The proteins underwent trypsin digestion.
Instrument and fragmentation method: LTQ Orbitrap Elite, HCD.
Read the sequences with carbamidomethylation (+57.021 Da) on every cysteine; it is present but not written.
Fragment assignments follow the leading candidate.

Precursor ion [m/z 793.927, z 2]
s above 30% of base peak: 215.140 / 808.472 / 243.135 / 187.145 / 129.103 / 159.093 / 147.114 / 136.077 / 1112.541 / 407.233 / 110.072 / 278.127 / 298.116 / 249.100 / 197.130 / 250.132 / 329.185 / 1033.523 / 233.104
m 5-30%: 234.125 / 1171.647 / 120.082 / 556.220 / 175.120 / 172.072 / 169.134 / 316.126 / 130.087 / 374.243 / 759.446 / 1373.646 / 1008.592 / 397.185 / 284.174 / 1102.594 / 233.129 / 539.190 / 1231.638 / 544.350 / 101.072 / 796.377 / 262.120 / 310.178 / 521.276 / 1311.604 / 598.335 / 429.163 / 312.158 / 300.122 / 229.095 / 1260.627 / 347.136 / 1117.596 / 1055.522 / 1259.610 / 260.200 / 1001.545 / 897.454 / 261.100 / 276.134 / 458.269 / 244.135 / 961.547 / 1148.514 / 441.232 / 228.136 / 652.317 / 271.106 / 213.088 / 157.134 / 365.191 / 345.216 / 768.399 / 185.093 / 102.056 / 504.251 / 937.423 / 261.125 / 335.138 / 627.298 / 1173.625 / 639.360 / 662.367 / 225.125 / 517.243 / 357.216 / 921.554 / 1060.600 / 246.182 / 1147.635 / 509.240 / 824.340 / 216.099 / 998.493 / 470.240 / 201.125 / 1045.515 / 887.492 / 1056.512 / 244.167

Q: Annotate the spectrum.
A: 215.140 = a(2), 243.135 = b(2), 129.103 = y(1)-H2O, 147.114 = y(1), 130.087 = y(1)-NH3, 374.243 = y(3), 759.446 = y(7), 1102.594 = y(10), 1231.638 = y(11), 544.350 = y(5), 101.072 = immonium Q, 260.200 = y(2), 1001.545 = y(9), 102.056 = a(1), 225.125 = b(2)-H2O, 357.216 = y(3)-NH3

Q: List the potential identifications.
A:
  ELIETNQSQGINIK	0.99
Likely co-fragmented peptide: TINFGGTEEVVHER, 2+, precursor 794.39. Ions: 175.120 = y(1), 329.185 = b(3), 639.360 = y(5), 897.454 = y(7), 998.493 = y(8), 1055.522 = y(9), 1112.541 = y(10), 1259.610 = y(11)